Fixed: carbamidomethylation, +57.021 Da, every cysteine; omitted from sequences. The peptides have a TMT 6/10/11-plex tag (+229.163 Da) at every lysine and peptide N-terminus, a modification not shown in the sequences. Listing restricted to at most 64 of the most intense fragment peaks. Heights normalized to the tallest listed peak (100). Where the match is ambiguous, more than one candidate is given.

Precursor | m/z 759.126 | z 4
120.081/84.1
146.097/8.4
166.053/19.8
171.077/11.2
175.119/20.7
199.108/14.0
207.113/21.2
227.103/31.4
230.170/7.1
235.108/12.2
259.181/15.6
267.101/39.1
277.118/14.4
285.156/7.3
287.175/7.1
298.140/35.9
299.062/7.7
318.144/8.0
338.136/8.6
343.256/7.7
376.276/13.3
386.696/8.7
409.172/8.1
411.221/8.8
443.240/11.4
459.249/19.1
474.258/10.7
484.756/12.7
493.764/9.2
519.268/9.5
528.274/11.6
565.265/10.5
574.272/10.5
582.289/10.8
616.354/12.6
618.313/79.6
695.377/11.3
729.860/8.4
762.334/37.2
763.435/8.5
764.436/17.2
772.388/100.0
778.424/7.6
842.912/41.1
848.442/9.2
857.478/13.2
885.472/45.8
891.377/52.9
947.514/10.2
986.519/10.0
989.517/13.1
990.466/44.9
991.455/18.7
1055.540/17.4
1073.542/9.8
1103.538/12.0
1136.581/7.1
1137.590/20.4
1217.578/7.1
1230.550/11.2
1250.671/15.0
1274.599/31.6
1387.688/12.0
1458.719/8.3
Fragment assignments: immonium F 120.081 | y1 175.119 | internal EP-CO 199.108 | internal SF-CO 207.113 | internal EP 227.103 | tag ion 230.170 | internal SF 235.108 | internal FE 277.118 | internal LGN 285.156 | internal PEA 298.140 | b1 343.256 | internal PEAL 411.221 | y3 459.249 | y4 574.272 | internal PEALGN 582.289 | b3 618.313 | y13^2 729.860 | y6 762.334 | b5 772.388 | y15^2 842.912 | a6 857.478 | b6 885.472 | y7 891.377 | b7 986.519 | b8-H2O 1055.540 | b8 1073.542 | y9 1103.538 | y10 1217.578 | y11 1274.599 | y12 1387.688 | y13 1458.719
Proposed peptide: ICDPGLTSFEPEALGNLVEGMDFHR (0.99)
PTMs: only the fixed ones; Molecular formula: C130[13C]4H206N33[15N]O42S2; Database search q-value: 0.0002; Protein match: Calcium/calmodulin-dependent protein kinase type II subunit beta (Camk2b, P08413); Location: 436-460; Taxon: Rattus norvegicus; Neutral mass: 3032.475 Da; Residues whose order the peaks leave open: C2-D3, P4-G5, F9-E10, P11-E12, L17-V18, G20-M21, F23-H24

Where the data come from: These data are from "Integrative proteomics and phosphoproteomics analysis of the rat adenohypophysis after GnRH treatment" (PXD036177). Sample from Rattus norvegicus. The sample: material: adenohypophysis; multiplexed conditions: negative control and GnRH (gonadorelin) treated. Digestion was done with trypsin. Tandem mass spectra were obtained on Q Exactive HF by means of HCD fragmentation.